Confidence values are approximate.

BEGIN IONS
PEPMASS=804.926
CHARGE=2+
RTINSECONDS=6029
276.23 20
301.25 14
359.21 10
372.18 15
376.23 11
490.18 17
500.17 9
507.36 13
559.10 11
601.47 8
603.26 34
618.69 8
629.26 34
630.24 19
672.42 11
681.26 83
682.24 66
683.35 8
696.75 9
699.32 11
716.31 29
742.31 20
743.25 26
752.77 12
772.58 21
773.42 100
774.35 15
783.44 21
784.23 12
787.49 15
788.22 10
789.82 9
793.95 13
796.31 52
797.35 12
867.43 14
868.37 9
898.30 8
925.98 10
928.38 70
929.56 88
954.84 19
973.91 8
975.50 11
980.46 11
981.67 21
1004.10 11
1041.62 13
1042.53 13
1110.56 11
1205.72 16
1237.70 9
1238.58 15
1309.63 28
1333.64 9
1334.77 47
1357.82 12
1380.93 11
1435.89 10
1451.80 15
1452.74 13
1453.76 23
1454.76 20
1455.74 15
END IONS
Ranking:
#1 [TMT6plex]-AAQELADLYETR (confidence 99%)
Explained intensity: 29%
Backbone bonds with an ion: 9 of 11
Protein: Uncharacterized protein (PAPYR_629, A0ABQ8UZ27)
Order not fixed by the main ion series: Y9-E10, T11-R12
Marked peaks: 276.23 y2, 681.26 y5, 796.31 y6, 867.43 y7, 980.46 y8, 301.25 b1, 372.18 b2, 500.17 b3, 629.26 b4, 742.31 b5, 928.38 b7, 1041.62 b8, 1333.64 b10, 601.47 a4, 797.35 y6+i, 868.37 y7+i

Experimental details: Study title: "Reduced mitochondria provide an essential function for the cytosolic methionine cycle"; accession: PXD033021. Sampled organism(s): Paratrimastix pyriformis. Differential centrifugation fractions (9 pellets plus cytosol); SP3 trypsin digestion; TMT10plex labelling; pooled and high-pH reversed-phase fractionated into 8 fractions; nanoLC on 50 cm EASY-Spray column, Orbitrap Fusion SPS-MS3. Sample details: material: cells; tmt channels: differential centrifugation subcellular fractions (LOPIT). Digested with trypsin. Instrument: Orbitrap Fusion (fragmentation by CID). Fragment masses are of low resolution, good to about 0.5 m/z.